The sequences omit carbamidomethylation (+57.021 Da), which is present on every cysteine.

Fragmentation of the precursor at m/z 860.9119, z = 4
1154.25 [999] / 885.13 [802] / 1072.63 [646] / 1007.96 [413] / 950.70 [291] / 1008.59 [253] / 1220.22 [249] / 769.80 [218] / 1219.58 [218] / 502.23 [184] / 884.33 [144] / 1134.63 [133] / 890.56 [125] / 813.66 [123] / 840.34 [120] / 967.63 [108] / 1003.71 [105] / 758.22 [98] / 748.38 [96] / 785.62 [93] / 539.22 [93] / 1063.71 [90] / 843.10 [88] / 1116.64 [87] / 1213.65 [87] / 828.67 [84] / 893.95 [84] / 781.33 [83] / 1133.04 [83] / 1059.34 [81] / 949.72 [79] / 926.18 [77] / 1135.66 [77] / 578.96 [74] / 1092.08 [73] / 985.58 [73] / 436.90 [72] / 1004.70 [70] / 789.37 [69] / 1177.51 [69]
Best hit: QTVTSLMEIMYEDMPQNLAEQYEIYK[Label:13C(6)15N(2)]EK[Label:13C(6)15N(2)] (0.90)
Chemical formula: C138[13C]12H234N30[15N]4O51S3
Precursor mass error: -0.7 ppm
Backbone bonds with an ion: 9 of 27
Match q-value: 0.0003
From protein: Pyruvate dehydrogenase E1 component subunit alpha (pdhA, P60089)
Protein positions: 340-367
Neutral mass: 3439.618 Da
Order not shown by the fragments: Q1-E8, P15-Q16, N17-E20, Q21-K28
Fragment assignments:
ion	m/z
y19^3	813.66
y14^2	885.13
b8	890.56
b16^2	949.72
y15^2	950.70
b9-18	985.58
b9	1003.71
b9 13C	1004.70
y16^2	1007.96
y17^2	1072.63
y8	1116.64
b10	1134.63
b10 13C	1135.66
y18^2	1154.25
y19^2	1219.58

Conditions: Sample origin: Staphylococcus aureus subsp. aureus str. Newman. Recorded for this sample: strain: Newman; material: cells; medium: chemically defined medium without methionine; treatment: methionine addition after methionine deprivation; dose: 10 mM methionine. Proteolysis was carried out with trypsin. Fragment tolerance: 0.5 m/z.